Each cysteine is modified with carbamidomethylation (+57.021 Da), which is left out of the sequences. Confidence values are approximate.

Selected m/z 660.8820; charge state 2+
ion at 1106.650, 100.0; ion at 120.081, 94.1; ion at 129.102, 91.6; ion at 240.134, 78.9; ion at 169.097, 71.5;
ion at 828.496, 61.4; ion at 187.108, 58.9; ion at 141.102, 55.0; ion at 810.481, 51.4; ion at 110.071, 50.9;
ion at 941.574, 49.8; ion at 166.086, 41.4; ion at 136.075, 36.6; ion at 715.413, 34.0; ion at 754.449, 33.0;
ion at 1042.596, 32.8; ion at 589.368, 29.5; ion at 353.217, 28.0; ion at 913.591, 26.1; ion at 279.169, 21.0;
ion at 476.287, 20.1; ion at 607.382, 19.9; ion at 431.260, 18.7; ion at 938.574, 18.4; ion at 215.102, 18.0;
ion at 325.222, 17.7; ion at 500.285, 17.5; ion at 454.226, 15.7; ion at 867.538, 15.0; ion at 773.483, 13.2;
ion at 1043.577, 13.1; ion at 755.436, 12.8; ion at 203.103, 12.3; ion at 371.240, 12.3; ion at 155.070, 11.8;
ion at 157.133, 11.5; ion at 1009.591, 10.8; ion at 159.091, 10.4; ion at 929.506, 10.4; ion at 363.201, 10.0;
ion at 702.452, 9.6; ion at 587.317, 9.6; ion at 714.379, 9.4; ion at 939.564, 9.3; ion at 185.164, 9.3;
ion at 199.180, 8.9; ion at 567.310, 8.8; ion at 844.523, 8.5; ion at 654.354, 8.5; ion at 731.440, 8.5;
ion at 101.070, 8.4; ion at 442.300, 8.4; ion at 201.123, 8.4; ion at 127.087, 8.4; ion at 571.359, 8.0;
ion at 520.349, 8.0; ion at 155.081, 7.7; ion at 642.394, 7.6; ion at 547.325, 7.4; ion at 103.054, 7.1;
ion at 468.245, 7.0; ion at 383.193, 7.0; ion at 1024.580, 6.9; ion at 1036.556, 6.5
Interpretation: DVPAALFSKLLF
Probability correct: 99%
PTMs: none | Monoisotopic mass: 1319.7489 Da | Mass error: +0.4 ppm | Share of listed intensity explained: 48% | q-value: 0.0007 | Taxon: Mus musculus
Fragment ions: 120.081 imm F, 166.086 y1, 187.108 a2, 215.102 b2, 240.134 internal-PAA, 279.169 y2, 353.217 internal-PAAL, 363.201 internal-FSK, 383.193 b4, 442.300 internal-SKLL, 454.226 b5, 476.287 internal-LFSK, 500.285 internal-PAALF, 520.349 y4, 567.310 b6, 587.317 internal-PAALFS, 589.368 y5-H2O, 607.382 y5, 714.379 b7, 754.449 y6, 867.538 y7, 929.506 b9, 938.574 y8, 1009.591 y9, 1024.580 b10-H2O, 1042.596 b10, 1106.650 y10

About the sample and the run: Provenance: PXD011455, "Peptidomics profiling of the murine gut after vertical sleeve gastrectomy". Organism of origin: Mus musculus. Experimental condition: extract: 80% acetonitrile supernatant, HLB solid phase extraction, reduced and alkylated peptides. Prep note: protease digestion skipped. Instrument used: Q Exactive.